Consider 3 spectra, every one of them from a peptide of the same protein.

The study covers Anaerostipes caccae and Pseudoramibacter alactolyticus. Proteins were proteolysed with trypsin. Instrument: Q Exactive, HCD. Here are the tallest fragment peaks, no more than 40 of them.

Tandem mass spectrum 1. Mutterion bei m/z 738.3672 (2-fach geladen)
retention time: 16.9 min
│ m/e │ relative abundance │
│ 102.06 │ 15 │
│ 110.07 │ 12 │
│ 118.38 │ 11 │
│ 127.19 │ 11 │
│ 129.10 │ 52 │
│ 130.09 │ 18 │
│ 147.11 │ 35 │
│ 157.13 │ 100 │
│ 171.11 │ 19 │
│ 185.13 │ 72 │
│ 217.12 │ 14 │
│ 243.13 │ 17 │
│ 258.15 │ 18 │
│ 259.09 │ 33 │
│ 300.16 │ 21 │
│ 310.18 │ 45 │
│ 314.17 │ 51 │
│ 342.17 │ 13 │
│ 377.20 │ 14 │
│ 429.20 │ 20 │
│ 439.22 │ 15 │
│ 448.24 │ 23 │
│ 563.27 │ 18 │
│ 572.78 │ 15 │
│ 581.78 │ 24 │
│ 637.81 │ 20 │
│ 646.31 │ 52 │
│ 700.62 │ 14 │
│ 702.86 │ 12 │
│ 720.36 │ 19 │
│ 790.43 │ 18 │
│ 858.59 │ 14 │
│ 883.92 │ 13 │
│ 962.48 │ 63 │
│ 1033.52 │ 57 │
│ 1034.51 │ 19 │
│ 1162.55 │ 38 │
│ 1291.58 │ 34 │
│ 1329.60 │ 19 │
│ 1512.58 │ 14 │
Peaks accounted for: y1 +K (147.11), y3 +TE (377.20), y4 +A (448.24), y5 +D (563.27), y7 +KV (790.43), y9 +GD (962.48), y10 +A (1033.52), y11 +E (1162.55), y11²⁺ (581.78), y12 +E (1291.58), y12²⁺ (646.31), y13²⁺ +L (702.86), b2 +AL (185.13), b3 +E (314.17), b13 (1329.60), y1-H2O (129.10), y1-NH3 (130.09), y2-H2O (258.15), y11-H2O²⁺ (572.78), a2 (157.13), internal-LE (243.13), internal-EE (259.09), imm E (102.06)
Proposed sequence: ALEEAGDKVDATEK
Reliability: 0.99

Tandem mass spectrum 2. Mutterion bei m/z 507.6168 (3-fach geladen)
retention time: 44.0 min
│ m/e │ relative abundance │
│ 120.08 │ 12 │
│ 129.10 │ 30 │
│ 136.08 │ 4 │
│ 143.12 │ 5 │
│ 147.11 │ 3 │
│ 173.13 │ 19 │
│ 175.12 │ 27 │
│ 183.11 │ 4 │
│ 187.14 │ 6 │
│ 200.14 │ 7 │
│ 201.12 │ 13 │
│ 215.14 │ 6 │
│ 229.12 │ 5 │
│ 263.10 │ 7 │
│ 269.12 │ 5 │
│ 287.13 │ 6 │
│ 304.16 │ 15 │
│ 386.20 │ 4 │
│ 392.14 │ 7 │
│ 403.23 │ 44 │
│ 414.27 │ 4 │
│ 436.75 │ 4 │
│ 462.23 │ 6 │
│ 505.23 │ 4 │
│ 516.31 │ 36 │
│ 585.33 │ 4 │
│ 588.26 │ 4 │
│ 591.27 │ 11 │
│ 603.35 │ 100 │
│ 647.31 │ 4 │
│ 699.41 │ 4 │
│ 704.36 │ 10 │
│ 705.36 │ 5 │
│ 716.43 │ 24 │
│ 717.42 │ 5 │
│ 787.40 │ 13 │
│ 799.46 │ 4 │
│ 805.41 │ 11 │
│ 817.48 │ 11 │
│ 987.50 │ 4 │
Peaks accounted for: y1 +R (175.12), y2 +E (304.16), y3 +V (403.23), y4 +L (516.31), y5 +S (603.35), y6 +L (716.43), y7 +T (817.48), b2 +AK (200.14), b5 +FDE (591.27), b6 +L (704.36), b7 +T (805.41), y2-NH3 (287.13), y3-NH3 (386.20), y6-NH3 (699.41), y7-H2O (799.46), b2-NH3 (183.11), b7-H2O (787.40), internal-LS-CO (173.13), internal-LT-CO (187.14), internal-LS (201.12), internal-LT (215.14), internal-VE (229.12), internal-FD (263.10), internal-FDE (392.14), internal-FDEL (505.23), imm F (120.08)
Proposed sequence: AKFDELTLSLVER
Reliability: 0.98

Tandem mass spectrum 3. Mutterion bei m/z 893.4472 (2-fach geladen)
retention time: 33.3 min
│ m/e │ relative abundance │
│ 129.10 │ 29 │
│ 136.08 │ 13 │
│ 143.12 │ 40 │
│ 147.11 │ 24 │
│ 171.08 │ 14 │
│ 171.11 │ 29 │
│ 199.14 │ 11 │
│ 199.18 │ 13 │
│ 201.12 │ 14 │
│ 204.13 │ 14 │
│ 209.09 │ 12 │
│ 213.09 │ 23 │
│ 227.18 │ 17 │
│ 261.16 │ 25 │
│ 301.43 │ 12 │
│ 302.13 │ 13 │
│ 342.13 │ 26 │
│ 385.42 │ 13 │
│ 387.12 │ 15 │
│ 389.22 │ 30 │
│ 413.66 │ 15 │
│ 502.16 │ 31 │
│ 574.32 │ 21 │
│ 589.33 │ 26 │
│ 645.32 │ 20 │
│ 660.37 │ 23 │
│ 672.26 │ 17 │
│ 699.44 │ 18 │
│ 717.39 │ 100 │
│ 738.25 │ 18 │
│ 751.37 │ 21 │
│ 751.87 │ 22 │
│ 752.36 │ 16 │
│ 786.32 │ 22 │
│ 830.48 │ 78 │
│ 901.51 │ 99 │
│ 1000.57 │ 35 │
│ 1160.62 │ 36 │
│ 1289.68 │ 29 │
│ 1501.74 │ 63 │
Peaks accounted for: y1 +K (147.11), y2 +G (204.13), y3 +G (261.16), y4 +Q (389.22), y6 +SI (589.33), y7 +A (660.37), y8 +G (717.39), y9 +I (830.48), y10 +A (901.51), y11 +V (1000.57), y12 +C(cam) (1160.62), y13 +E (1289.68), y15 +PD (1501.74), y15²⁺ (751.37), b2 +GI (171.11), b7 (786.32), y1-H2O (129.10), a2 (143.12), internal-SI (201.12), internal-PD (213.09), internal-PDE (342.13), internal-PDEC(cam) (502.16)
Proposed sequence: GINPDEC(cam)VAIGASIQGGK
Reliability: 0.99

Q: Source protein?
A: Chaperone protein DnaK (dnaK, B0ME07, Anaerostipes caccae).

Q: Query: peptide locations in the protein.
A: AKFDELTLSLVER (274-286), GINPDECVAIGASIQGGK (335-352), ALEEAGDKVDATEK (522-535).

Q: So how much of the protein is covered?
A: Coverage by residue: 45 of 619 (7%).